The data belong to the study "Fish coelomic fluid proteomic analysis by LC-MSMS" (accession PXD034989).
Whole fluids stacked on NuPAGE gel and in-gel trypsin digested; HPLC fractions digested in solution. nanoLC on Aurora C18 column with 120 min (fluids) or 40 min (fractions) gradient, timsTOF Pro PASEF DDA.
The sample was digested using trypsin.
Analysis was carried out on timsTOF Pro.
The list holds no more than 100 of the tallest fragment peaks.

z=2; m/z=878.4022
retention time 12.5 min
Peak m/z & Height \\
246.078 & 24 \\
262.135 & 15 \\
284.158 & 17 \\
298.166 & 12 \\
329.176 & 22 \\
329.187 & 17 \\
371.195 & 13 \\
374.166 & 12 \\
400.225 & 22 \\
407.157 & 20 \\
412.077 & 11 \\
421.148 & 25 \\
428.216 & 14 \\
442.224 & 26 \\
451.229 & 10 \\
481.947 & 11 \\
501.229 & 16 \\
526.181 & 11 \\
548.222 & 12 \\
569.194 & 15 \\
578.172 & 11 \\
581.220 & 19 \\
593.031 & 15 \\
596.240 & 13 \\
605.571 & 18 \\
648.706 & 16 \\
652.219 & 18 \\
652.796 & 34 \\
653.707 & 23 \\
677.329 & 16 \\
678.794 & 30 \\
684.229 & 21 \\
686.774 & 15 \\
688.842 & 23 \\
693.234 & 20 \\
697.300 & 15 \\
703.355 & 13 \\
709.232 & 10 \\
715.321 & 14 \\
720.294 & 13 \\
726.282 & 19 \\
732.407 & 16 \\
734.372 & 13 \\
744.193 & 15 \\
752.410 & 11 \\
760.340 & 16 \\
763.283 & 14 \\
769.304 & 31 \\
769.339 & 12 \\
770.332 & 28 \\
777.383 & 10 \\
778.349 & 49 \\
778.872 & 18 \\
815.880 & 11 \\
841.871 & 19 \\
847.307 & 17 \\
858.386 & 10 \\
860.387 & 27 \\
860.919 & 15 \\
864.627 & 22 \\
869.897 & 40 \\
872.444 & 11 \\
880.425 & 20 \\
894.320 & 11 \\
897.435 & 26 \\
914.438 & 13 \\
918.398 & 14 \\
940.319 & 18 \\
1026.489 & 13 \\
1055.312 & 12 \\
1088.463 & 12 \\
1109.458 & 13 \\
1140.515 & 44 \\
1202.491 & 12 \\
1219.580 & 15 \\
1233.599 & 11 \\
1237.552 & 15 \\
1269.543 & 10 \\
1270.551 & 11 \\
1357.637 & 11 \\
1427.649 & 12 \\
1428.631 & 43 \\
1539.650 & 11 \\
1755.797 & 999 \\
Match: SLQASEDQYSQKEDK
Match probability: 0.90
Elemental formula: C72H114N20O31
Monoisotopic mass: 1754.7959 Da
Error: -3.4 ppm
Share of listed intensity explained: 54%
Bonds covered: 10 of 14
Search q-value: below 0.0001
Neutral mass: 1754.790 Da
Fragment ions:
m/z 262.135: y2
m/z 329.187: b3
m/z 400.225: b4
m/z 678.794: y11++
m/z 734.372: y6
m/z 769.339: y13-H2O++
m/z 778.349: y13++
m/z 869.897: p-NH3++
m/z 897.435: y7
m/z 1109.458: b10
m/z 1140.515: y9
m/z 1237.552: b11
m/z 1269.543: y10
m/z 1270.551: y10 isotope
m/z 1427.649: y12
m/z 1755.797: p